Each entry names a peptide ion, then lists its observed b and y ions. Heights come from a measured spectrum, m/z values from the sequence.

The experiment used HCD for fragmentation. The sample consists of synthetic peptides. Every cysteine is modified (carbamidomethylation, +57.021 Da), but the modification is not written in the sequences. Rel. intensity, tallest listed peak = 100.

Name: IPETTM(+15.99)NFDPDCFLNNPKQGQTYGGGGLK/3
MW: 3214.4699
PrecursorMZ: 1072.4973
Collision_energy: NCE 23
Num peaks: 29
147.113 5 y1
211.144 8 b2
340.187 12 b3
431.261 2 y5
441.234 5 b4
488.283 7 y6
542.282 4 b5
645.844 21 y13++
689.317 5 b6
702.865 7 y14++
752.394 4 y8
759.887 8 y15++
803.360 6 b7
816.429 6 y16++
937.474 9 y10
950.429 11 b8
969.978 17 y18++
1065.456 50 b9
1076.018 100 y20++
1133.531 26 y21++
1140.009 6 b19++
1207.066 7 y22++
1264.087 11 y23++
1277.535 6 b11
1290.680 12 y13
1337.605 8 y24++
1388.129 9 y25++
1438.653 9 y26++
1503.174 6 y27++

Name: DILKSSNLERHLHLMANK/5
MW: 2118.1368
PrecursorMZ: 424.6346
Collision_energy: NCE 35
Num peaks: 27
131.081 2 y2++
147.113 100 y1
229.118 21 b2
261.156 21 y2
276.158 3 y7+++
288.662 2 y5++
332.193 21 y3
357.192 14 y6++
413.734 5 y7++
416.893 3 y10+++
454.587 5 y11+++
463.233 23 y4
492.602 5 y12+++
515.283 4 b13+++
521.612 10 y13+++
550.623 42 y14+++
557.329 3 b5
560.314 7 y9++
576.317 18 y5
593.321 23 y15+++
644.361 9 b6
681.377 4 y11++
713.376 8 y6
738.399 6 y12++
781.915 5 y13++
825.431 10 y14++
826.460 5 y7

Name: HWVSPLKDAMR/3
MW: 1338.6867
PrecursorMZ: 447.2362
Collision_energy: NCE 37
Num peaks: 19
175.119 78 y1
255.627 4 b4++
304.153 3 b5++
306.159 4 y2
310.663 4 y5++
324.146 48 b2
377.197 63 y3
415.731 7 y7++
423.214 17 b3
459.247 6 y8++
482.256 6 b8++
492.223 100 y4
508.781 3 y9++
510.246 47 b4
583.295 4 b10++
620.318 51 y5
733.403 19 y6
830.455 12 y7
917.487 9 y8

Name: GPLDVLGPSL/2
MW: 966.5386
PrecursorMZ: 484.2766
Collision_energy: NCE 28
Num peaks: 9
132.102 100 y1
155.081 57 b2
219.134 26 y2
268.166 31 b3
316.187 66 y3
373.208 46 y4
383.193 70 b4
482.261 38 b5
652.366 27 b7

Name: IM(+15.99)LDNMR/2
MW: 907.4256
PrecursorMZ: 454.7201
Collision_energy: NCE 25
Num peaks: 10
175.119 4 y1
261.127 19 b2
306.159 1 y2
374.211 2 b3
398.178 17 y6++
420.202 10 y3
489.238 1 b4
535.229 20 y4
648.313 100 y5
795.349 34 y6

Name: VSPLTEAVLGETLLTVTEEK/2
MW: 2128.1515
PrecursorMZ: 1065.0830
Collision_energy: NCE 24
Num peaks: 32
147.113 3 y1
276.155 5 y2
284.160 3 b3
397.245 6 b4
405.198 8 y3
498.292 6 b5
506.246 28 y4
605.314 12 y5
610.324 2 y11++
627.335 10 b6
698.372 34 b7
706.362 26 y6
797.440 41 b8
819.446 19 y7
910.524 38 b9
932.530 11 y8
967.546 8 b10
972.033 39 y18++
1015.549 3 y19++
1033.578 20 y9
1096.589 7 b11
1162.620 19 y10
1197.636 3 b12
1219.642 100 y11
1310.720 3 b13
1332.726 61 y12
1423.804 8 b14
1431.794 20 y13
1502.831 16 y14
1524.852 3 b15
1631.874 8 y15
1732.922 6 y16

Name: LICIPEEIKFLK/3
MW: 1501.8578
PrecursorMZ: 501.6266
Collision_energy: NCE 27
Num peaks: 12
147.113 5 y1
227.175 11 b2
260.197 3 y2
324.726 1 y5++
387.206 4 b3
407.265 1 y3
502.295 100 y8++
558.837 6 y9++
638.852 27 y10++
695.394 6 y11++
906.529 1 y7
1003.582 16 y8